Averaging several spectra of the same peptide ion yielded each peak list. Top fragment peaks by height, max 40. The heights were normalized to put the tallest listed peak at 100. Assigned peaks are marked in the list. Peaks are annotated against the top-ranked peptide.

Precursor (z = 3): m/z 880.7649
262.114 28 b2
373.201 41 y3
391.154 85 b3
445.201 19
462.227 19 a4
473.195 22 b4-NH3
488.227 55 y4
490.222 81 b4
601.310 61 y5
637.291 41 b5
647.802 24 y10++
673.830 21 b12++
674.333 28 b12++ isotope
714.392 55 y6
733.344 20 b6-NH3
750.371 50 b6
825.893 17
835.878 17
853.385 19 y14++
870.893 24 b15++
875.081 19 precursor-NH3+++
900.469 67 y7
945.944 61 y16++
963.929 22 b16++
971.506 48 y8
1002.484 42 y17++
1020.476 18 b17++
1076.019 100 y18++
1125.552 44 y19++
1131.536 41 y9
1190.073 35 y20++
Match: FNEVFLGKPNEAYC(+57.02)AWILDPEK
Probability: 99%
Theoretical neutral mass: 2639.2730 Da
Bond coverage: 14 of 21
Residues the ladder does not order: F1-N2, G7-K8, P9-A12, P20-K22

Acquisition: The analysed material came from Zea mays. Fragmentation mode: CID.